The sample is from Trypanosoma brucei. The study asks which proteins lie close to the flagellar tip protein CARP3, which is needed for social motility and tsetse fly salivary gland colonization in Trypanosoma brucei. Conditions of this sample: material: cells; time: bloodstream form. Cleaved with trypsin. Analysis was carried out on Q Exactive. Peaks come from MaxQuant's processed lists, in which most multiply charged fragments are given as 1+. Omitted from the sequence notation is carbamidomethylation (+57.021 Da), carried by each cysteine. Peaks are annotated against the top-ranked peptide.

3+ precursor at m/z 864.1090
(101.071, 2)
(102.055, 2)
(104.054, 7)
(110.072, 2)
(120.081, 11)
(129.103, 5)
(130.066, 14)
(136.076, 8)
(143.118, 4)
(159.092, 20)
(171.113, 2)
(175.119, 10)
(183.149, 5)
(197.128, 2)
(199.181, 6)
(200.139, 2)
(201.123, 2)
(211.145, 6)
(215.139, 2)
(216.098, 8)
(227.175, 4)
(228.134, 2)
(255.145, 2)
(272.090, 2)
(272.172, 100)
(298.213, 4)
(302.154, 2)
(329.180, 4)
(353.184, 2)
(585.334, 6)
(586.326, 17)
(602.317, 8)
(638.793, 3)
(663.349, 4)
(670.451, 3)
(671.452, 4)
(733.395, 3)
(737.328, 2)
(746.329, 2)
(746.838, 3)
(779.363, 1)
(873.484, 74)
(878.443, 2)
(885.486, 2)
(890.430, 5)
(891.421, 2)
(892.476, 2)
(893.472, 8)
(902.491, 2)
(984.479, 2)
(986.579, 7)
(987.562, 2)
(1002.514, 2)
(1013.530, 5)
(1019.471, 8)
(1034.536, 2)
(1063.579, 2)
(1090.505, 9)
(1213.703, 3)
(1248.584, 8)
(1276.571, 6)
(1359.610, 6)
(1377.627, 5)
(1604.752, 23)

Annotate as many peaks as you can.
175.119 = y(1) +R, 272.172 = y(2) +P, 663.349 = y(5) +YID, 873.484 = y(7) +PL, 986.579 = y(8) +L, 1213.703 = y(10) +NL, 890.430 = b(8), 1019.471 = b(9) +E, 1090.505 = b(10) +A, 1276.571 = b(11) +W, 638.793 = b(11) 2+, 1377.627 = b(12) +T, 746.329 = b(13) 2+ +N, 1604.752 = b(14) +L, 255.145 = y(2)-NH3, 1359.610 = b(12)-H2O, 737.328 = b(13)-H2O 2+, 101.071 = a(2), 1248.584 = a(11), 183.149 = int(LP-CO), 197.128 = int(PV), 199.181 = int(LL-CO), 200.139 = int(NL-CO), 211.145 = int(LP), 216.098 = int(TN), 227.175 = int(LL), 228.134 = int(NL), 329.180 = int(TNL), 602.317 = int(PLYID), 102.055 = Imm-E, 104.054 = Imm-M, 136.076 = Imm-Y, 159.092 = Imm-W

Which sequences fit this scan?
AGMYDRPVEAWTNLLPLYIDPR, 99%

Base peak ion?
The peak at m/z 272.172 is the ion y(2), which here means the last 2 residues (PR), charge 1+.

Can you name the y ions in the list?
y1, y2, y5, y7, y8 and y10.

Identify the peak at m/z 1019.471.
Peak m/z 1019.471 -> b(9): the first 9 residues (AGMYDRPVE), charge 1+.

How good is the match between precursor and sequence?
Theory gives m/z 864.1089; the error is then +0.1 ppm.